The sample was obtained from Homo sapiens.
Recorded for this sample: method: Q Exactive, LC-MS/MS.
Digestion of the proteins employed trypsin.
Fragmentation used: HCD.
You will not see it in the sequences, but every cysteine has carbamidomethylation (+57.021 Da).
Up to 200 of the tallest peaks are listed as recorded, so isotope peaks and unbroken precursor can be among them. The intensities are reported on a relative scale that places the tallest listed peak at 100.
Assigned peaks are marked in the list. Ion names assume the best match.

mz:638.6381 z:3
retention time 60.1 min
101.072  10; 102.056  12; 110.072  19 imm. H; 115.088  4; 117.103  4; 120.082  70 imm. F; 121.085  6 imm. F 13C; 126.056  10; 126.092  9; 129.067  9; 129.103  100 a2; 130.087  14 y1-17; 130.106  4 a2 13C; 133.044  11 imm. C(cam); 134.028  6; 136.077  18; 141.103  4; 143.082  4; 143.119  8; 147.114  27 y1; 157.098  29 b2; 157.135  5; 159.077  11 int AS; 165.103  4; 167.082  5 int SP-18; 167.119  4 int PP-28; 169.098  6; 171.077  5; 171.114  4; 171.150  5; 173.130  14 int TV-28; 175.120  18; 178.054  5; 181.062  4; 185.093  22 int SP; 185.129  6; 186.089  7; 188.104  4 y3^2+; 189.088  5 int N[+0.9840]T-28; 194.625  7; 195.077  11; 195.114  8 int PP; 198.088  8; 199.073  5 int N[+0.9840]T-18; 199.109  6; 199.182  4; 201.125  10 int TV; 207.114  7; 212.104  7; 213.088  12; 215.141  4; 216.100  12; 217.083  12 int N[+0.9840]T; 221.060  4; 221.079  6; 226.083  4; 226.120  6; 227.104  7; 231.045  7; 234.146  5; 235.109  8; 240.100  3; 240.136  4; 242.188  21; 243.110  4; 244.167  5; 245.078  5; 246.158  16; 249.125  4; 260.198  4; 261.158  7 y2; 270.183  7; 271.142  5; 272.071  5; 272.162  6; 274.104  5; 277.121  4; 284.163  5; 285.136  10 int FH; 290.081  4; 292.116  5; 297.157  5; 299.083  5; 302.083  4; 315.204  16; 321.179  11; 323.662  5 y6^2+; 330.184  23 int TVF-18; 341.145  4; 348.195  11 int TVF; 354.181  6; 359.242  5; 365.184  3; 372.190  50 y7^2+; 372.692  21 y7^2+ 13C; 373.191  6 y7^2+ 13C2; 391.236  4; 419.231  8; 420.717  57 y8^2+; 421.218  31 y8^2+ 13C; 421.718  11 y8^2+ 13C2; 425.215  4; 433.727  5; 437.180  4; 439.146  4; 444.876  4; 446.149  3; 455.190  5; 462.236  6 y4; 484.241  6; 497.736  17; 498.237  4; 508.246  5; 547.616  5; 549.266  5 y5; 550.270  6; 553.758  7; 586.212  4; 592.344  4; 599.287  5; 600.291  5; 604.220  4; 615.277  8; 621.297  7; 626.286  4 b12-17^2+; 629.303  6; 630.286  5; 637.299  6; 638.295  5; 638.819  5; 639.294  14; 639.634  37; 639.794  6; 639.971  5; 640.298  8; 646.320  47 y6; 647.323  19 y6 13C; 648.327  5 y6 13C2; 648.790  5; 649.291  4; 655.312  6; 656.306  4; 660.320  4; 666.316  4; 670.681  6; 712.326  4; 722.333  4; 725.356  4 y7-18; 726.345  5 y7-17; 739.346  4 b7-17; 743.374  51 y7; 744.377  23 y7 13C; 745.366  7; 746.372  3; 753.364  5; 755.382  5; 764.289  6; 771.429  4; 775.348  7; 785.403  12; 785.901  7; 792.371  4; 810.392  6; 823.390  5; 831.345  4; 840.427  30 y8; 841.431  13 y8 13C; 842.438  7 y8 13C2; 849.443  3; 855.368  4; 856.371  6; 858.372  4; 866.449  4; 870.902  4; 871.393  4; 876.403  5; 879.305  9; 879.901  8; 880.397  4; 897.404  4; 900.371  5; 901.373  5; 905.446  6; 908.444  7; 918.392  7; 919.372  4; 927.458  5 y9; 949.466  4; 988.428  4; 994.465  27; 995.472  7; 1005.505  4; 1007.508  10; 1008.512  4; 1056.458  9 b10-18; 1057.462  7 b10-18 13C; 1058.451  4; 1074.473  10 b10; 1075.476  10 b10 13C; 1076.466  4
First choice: GVN[+0.9840]TVFHCASPPPSSNNK, almost certain
Modifications: deamidation on N3
Molecular formula: C81H124N24O28S
Precursor error: +9.8 ppm
Matched intensity: 48%
Bonds covered: 10 of 17
Protein's organism: Homo sapiens
Order not shown by the fragments: G1-V2, N3-A9